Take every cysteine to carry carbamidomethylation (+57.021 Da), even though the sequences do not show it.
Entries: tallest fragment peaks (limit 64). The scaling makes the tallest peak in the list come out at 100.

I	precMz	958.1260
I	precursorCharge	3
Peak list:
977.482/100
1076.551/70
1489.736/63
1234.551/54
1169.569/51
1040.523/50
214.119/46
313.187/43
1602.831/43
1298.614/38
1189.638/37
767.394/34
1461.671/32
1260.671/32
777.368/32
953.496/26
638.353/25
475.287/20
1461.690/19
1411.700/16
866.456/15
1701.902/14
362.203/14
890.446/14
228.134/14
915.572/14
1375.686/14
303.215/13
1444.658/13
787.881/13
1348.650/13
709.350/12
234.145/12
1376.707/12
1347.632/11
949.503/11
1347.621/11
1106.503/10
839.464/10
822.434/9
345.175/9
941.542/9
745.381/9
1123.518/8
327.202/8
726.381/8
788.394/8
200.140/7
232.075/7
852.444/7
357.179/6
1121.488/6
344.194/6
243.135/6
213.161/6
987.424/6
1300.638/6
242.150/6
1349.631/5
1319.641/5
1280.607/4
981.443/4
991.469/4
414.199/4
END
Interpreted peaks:
234.15,y2
344.19,y3-18
345.18,y3-17
357.18,int(DQL)
362.20,y3
475.29,y4
638.35,y5
767.39,y6
787.88,b14^2
866.46,y7
953.50,y8
991.47,b9
1040.52,y9
1106.50,b10
1169.57,y10
1234.55,b11
1280.61,y11-18
1298.61,y11
1319.64,a12
1347.63,b12
1411.70,y12
1444.66,b13-17
1461.67,b13
Best match: LGFYSQHSADQLNLEESSVEYLQSK (confidence 0.99)
Modified residues: none
Molecular formula: C126H190N32O45
Precursor mass error: -0.0 ppm
Share of listed intensity explained: 38%
Bonds covered: 15 of 24
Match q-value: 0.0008
Protein's organism: Nematostella vectensis
Observed mass: 2871.356 Da
Stretches of unproven order: L1-A9, S24-K25

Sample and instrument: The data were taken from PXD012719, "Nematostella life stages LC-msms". The sample originates from Nematostella vectensis. Peptides were generated by digestion with trypsin. These spectra were measured on Q Exactive. The peak lists were processed by MaxQuant, which moves fragments of known charge to their 1+ m/z.